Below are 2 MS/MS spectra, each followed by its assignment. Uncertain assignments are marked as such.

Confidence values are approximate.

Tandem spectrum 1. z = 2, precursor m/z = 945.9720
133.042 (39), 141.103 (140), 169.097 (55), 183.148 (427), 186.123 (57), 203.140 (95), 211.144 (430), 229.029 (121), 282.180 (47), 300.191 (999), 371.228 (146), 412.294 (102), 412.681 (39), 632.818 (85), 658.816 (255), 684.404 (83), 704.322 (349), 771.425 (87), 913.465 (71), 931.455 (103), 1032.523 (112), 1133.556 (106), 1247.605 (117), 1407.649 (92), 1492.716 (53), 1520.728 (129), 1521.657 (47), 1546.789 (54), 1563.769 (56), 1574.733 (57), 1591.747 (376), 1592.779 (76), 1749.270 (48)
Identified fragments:
203.140,y2 +LA
300.191,y3 +P
371.228,y4 +A
186.123,b1 +[Carbamidomethyl]-K
412.294,b3 +II
684.404,b6 +SNA
771.425,b7 +S
931.455,b8 +C[Carbamidomethyl]
1032.523,b9 +T
1133.556,b10 +T
1247.605,b11 +N
1407.649,b12 +C[Carbamidomethyl]
704.322,b12^2
1520.728,b13 +L
1591.747,b14 +A
282.180,b2-NH3
913.465,b8-H2O
1574.733,b14-NH3
1492.716,a13
1563.769,a14
141.103,int AP-CO
169.097,int AP
183.148,int PL-CO
211.144,int PL
133.042,imm C(cam)
Sequence: [Carbamidomethyl]-KIISNASC[Carbamidomethyl]TTNC[Carbamidomethyl]LAPLA
Certainty: 60%
Not ruled out: K[Carbamidomethyl]IISNASC[Carbamidomethyl]TTNC[Carbamidomethyl]LAPLA, probability 25%

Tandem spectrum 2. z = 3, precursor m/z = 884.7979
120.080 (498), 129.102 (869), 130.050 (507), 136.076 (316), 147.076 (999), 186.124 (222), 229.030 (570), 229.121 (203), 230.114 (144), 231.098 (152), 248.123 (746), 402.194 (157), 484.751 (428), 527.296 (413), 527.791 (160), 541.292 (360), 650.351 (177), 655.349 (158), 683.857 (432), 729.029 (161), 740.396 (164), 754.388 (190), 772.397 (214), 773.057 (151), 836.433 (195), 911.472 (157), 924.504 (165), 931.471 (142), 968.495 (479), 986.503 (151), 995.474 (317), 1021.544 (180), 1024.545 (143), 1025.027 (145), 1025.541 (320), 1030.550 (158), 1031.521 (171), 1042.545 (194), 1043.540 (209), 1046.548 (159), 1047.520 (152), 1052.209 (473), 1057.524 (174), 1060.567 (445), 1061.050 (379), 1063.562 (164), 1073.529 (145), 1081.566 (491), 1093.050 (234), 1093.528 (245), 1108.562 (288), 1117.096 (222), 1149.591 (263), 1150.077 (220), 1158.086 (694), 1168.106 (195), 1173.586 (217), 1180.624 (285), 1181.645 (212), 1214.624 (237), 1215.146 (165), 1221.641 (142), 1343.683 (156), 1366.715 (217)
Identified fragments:
147.076,y1 +Q
248.123,y2 +T
1042.545,y10
1173.586,y11 +M
1343.683,y13 +GL
186.124,b1 +[Carbamidomethyl]-K
650.351,b5
911.472,b7 +NF
968.495,b8 +G
484.751,b8^2
1081.566,b9 +I
541.292,b9^2
1180.624,b10 +V
655.349,b11^2 +E
1366.715,b12 +G
683.857,b12^2
740.396,b13^2 +L
1025.027,b18^2
1060.567,b19^2 +A
1117.096,b20^2 +I
130.050,y1-NH3
230.114,y2-H2O
231.098,y2-NH3
402.194,y4-H2O
1024.545,y10-H2O
1025.541,y10-NH3
1063.562,b9-H2O
1108.562,b20-NH3^2
120.080,imm F
1043.540,y10 isotope
Sequence: [Carbamidomethyl]-KVIHDNFGIVEGLMTTVHAITATQ
Certainty: 55%
Not ruled out: KVIH[Carbamidomethyl]DNFGIVEGLMTTVHAITATQ, probability 20%; KVIHD[Carbamidomethyl]NFGIVEGLMTTVHAITATQ, probability 10%

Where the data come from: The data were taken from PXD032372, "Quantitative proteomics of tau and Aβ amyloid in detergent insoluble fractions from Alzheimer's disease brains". Source organism: Homo sapiens. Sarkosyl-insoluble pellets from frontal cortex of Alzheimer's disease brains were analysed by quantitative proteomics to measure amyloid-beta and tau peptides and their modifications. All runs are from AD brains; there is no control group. Sample details: material: frontal cortex; clinical group: Alzheimer's disease. Digested with Lys-N. The instrument was Orbitrap Eclipse, and the fragmentation method was HCD.